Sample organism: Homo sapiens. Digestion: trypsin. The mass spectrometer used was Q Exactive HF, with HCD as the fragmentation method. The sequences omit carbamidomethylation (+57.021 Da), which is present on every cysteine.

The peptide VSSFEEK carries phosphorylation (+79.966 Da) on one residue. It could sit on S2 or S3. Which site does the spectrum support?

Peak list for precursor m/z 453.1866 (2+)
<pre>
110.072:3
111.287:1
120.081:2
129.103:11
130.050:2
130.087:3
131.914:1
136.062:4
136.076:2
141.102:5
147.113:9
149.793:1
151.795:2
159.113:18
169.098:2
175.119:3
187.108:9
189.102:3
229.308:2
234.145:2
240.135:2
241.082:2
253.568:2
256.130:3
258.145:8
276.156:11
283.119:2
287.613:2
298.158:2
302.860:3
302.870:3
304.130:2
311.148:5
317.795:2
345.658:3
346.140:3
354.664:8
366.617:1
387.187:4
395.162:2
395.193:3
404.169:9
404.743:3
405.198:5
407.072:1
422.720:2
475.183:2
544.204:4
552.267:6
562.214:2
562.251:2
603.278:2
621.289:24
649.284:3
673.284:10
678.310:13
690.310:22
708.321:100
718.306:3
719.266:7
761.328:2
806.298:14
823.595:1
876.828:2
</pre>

Putting the modification on S3 matches b2 at 187.108 and y5 at 719.266; putting it on S2 does not. The modification sits at S3, so the peptide is VSS(+79.97)FEEK.

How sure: very strong, 99%
Marked peaks:
147.113 y1
276.156 y2
405.198 y3
552.267 y4
719.266 y5
806.298 y6
187.108 b2
129.103 y1-H2O
130.087 y1-NH3
258.145 y2-H2O
387.187 y3-H2O
621.289 y5-H3PO4
311.148 y5-H3PO4²⁺
708.321 y6-H3PO4
354.664 y6-H3PO4²⁺
169.098 b2-H2O
256.130 b3-H3PO4
159.113 a2
120.081 immonium F